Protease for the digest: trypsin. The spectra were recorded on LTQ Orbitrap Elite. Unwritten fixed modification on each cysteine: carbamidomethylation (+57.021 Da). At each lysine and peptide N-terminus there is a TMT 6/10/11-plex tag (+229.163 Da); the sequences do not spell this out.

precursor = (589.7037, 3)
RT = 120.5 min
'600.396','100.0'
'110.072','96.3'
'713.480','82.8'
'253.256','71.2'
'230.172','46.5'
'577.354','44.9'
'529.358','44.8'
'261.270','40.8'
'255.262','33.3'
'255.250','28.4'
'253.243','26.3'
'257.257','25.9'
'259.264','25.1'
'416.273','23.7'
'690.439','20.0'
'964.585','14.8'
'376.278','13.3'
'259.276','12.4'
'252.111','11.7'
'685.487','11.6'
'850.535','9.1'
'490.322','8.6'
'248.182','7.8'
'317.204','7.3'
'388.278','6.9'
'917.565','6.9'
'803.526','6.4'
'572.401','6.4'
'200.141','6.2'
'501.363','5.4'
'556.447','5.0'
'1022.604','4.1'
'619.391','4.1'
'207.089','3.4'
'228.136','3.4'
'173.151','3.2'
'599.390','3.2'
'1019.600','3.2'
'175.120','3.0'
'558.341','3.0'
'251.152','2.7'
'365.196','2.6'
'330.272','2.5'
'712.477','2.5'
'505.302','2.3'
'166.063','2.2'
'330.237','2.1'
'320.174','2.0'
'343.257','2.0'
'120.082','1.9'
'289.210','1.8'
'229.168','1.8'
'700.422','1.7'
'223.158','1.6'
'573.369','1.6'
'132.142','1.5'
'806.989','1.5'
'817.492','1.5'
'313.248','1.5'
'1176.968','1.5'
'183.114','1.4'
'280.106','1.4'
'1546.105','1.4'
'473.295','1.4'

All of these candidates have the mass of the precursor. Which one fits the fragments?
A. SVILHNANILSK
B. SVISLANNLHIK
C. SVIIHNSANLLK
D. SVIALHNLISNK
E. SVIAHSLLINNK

Answer: D
Totals of matched b and y ions: 6 for A, 4 for B, 4 for C, 13 for D and 6 for E.

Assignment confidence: 0.99
Annotated peaks: 600.396 -> b4; 110.072 -> imm(H); 713.480 -> b5; 230.172 -> intact tag; 577.354 -> y3; 529.358 -> b3; 416.273 -> b2; 690.439 -> y4; 964.585 -> b7; 376.278 -> y1; 252.111 -> int(HN); 685.487 -> a5; 850.535 -> b6; 490.322 -> y2; 317.204 -> b1; 388.278 -> a2; 917.565 -> y6; 803.526 -> y5; 572.401 -> a4; 200.141 -> int(NL-CO); 501.363 -> a3; 228.136 -> int(NL); 251.152 -> int(LH); 365.196 -> int(LHN); 289.210 -> a1; 223.158 -> int(LH-CO); 473.295 -> y2-NH3